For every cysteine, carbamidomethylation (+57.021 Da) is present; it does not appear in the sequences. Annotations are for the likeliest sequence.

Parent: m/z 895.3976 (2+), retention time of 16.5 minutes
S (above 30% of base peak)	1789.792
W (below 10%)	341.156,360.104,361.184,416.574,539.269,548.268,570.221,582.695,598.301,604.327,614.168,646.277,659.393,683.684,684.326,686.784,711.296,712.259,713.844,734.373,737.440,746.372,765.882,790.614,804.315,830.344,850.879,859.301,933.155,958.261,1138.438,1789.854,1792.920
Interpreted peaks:
- 804.32: b_6
- 686.78: b_11^2+
- 1789.79: p
What it could be:
  [Gln->pyro-Glu]-QRYEDEGNPYHATAR: 60%
  other: 40%

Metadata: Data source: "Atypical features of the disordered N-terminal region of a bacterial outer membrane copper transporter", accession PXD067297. The sample material stems from Caulobacter vibrioides NA1000. Conditions of this sample: strain: NA1000; medium: PYE. Proteolysis was carried out with trypsin. Spectrometer: timsTOF Pro.